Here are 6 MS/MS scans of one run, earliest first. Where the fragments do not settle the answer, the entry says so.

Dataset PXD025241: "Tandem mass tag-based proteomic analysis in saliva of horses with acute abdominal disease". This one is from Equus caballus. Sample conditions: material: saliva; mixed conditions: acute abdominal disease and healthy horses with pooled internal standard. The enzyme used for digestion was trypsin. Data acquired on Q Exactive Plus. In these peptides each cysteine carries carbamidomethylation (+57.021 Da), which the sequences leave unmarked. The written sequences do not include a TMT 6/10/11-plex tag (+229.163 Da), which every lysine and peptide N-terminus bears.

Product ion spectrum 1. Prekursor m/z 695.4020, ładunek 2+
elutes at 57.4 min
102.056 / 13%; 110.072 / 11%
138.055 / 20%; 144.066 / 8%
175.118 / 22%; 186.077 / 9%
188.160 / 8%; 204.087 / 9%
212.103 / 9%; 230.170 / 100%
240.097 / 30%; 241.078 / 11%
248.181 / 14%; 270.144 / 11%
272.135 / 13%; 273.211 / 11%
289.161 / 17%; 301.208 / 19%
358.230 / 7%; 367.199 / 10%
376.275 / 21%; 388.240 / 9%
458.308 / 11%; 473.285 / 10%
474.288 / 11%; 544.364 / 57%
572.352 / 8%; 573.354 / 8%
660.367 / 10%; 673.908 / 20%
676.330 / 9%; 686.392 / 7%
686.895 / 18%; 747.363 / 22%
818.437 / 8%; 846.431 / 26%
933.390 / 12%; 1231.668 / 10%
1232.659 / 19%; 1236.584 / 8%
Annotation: 230.170 intact tag | 273.211 a1 | 301.208 b1 | 376.275 y1 | 388.240 b2 | 544.364 y3 | 676.330 b4 | 686.392 precursor-H2O++ | 747.363 b5 | 818.437 a6 | 846.431 b6
Best match: ASQCAVPAK
Posterior probability: 99%

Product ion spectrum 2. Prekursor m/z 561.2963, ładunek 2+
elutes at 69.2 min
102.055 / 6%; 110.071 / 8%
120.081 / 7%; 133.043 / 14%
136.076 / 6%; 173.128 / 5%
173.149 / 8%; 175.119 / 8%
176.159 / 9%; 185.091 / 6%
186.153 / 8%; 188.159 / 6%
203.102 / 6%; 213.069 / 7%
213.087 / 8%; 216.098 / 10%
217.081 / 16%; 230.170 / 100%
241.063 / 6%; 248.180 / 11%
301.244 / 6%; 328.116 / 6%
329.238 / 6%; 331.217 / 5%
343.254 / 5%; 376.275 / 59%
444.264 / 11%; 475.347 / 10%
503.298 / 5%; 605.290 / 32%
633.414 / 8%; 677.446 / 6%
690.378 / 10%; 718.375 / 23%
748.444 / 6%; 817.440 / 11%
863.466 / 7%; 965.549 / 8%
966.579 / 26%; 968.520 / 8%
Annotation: 102.055 y1-H2O | 133.043 immonium C(cam) | 216.098 y2-H2O | 217.081 y2-NH3 | 230.170 intact tag | 331.217 b1 | 605.290 b3 | 690.378 a4 | 718.375 b4 | 817.440 b5
Best match: TCNLVANT
Posterior probability: 95%

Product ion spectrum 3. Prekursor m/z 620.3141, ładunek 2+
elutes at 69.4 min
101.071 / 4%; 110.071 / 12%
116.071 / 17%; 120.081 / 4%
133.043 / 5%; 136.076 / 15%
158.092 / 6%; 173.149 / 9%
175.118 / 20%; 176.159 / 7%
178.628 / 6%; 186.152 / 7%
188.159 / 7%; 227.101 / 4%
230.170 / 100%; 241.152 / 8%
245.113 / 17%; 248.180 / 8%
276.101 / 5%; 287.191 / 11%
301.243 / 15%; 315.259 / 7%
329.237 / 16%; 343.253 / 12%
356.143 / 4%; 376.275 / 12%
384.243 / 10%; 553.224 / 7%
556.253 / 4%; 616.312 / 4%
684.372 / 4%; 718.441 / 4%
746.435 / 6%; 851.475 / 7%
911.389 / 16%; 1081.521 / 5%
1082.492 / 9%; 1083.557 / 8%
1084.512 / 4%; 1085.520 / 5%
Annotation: 136.076 immonium Y | 158.092 y1-NH3 | 175.118 y1 | 230.170 intact tag | 301.243 a1 | 329.237 b1 | 356.143 internal PEE | 556.253 y4 | 684.372 b4 | 911.389 y7
Best match: VPEEYSMR
Posterior probability: 50%
Runners-up: other [50%]

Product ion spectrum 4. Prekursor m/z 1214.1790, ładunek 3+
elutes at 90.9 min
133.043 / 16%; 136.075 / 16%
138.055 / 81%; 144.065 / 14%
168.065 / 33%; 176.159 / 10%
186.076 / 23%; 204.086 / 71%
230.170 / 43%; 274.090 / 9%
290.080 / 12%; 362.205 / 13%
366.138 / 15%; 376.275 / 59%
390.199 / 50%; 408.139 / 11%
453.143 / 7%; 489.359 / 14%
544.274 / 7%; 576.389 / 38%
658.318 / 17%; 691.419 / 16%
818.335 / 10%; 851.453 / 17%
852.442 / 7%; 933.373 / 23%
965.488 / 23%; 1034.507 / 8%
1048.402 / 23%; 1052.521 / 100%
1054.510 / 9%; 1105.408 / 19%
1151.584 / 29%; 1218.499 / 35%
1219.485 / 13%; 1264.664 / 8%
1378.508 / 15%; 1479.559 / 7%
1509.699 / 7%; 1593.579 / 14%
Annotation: 133.043 immonium C(cam) | 136.075 immonium Y | 230.170 intact tag | 290.080 internal CE | 362.205 a1 | 376.275 y1 | 390.199 b1 | 408.139 internal YED | 453.143 internal CEY | 489.359 y2 | 544.274 b3 | 576.389 y3 | 658.318 b4 | 691.419 y4 | 818.335 b5 | 851.453 y5 | 933.373 b6 | 965.488 y6 | 1034.507 y7-H2O | 1048.402 b7 | 1052.521 y7 | 1105.408 b8 | 1151.584 y8 | 1218.499 b9 | 1264.664 y9 | 1479.559 b11
Best match: CPGNCDN(+0.98)GLCTNSCEYEDLVSNCDSLK
Posterior probability: 99%

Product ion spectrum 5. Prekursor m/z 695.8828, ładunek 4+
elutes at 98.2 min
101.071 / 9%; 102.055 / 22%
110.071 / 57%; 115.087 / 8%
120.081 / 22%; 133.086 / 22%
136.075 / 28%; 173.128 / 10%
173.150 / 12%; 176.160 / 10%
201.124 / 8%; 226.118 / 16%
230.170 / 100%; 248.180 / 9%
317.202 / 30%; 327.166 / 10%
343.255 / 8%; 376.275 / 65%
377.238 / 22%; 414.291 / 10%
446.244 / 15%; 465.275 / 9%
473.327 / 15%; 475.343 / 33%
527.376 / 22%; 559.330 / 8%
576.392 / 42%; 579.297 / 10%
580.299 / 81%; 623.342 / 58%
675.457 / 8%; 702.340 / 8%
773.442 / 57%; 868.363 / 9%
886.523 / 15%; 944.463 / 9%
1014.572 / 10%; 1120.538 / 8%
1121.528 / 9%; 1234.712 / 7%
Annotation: 101.071 immonium Q | 102.055 immonium E | 230.170 intact tag | 376.275 y1 | 414.291 b2 | 475.343 y2 | 527.376 b3 | 576.392 y3 | 675.457 y4 | 773.442 b5 | 886.523 b6 | 1014.572 b7
Best match: AIIMDLQTP(+15.99)QTTTADEEVTVK isolated at M+2
Posterior probability: 80%
Runners-up: other [20%]

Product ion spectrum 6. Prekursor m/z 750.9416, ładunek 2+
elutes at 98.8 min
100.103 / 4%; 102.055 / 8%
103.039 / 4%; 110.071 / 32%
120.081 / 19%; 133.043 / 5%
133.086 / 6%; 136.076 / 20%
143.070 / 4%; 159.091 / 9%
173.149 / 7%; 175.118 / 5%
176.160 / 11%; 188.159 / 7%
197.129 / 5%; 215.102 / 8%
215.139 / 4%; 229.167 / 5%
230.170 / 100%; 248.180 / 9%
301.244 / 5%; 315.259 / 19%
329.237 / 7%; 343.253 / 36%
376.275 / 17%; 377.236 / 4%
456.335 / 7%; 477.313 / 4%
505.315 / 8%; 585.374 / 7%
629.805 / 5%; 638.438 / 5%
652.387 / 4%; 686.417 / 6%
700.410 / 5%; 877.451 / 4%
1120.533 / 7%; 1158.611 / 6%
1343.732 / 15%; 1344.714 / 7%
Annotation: 102.055 immonium E | 120.081 immonium F | 136.076 immonium Y | 230.170 intact tag | 315.259 a1 | 343.253 b1 | 376.275 y1 | 456.335 b2 | 505.315 y2 | 585.374 b3 | 652.387 y3 | 686.417 b4 | 1158.611 y7
Best match: IIETYFEK
Posterior probability: 99%